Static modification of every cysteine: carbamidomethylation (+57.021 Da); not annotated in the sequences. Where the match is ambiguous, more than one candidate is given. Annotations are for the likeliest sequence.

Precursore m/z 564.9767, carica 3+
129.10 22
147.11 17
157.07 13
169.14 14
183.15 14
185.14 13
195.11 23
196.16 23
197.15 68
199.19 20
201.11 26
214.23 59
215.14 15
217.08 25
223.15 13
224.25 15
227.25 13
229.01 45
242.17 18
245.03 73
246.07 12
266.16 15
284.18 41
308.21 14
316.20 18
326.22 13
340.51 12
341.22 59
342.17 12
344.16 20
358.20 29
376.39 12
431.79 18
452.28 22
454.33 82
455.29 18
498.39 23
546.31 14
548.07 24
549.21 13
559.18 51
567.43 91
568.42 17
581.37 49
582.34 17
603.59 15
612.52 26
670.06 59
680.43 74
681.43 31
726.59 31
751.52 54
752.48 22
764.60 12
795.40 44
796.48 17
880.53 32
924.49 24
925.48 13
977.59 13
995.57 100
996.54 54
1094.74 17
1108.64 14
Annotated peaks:
y1 +K: 147.11
y2 +H: 284.18
y3 +G: 341.22
y4 +L: 454.33
y5 +L: 567.43
y6 +L: 680.43
y7 +A: 751.52
y7^2: 376.39
y8 +E: 880.53
y9 +D: 995.57
y10 +V: 1094.74
y10^2: 548.07
y11^2 +E: 612.52
y12^2 +D: 670.06
y13^2 +L: 726.59
b2 +QI: 242.17
y1-H2O: 129.10
y2-H2O: 266.16
y8-H2O^2: 431.79
y9-H2O: 977.59
b2-H2O: 224.25
b4-H2O: 452.28
b7-H2O: 795.40
b8-H2O: 924.49
a2: 214.23
y9^2 or b9-H2O^2: 498.39
precursor-H2O^3: 559.18
y4 iso1: 455.29
y5 iso1: 568.42
y6 iso1: 681.43
y7 iso1: 752.48
b7-H2O iso1: 796.48
b8-H2O iso1: 925.48
y9 iso1: 996.54
Putative peptide: QILDEVDEALLLGHK (very strong, 99%)
Molecular formula: C75H125N19O25
Precursor mass error: -0.7 ppm
Matched intensity: 65%
Bonds covered: 13 of 14
Order not fixed by the main ion series: Q1-I2

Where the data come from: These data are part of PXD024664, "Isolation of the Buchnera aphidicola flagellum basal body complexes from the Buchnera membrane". The sample comes from Buchnera aphidicola str. APS (Acyrthosiphon pisum). Sample conditions: strain: APS (symbiont of Acyrthosiphon pisum); material: Buchnera cells isolated from pea aphids; host: Acyrthosiphon pisum line LSR1, 4th instar. Digested with trypsin. Instrument: Orbitrap Fusion. Fragment masses are of low resolution, good to about 0.5 m/z.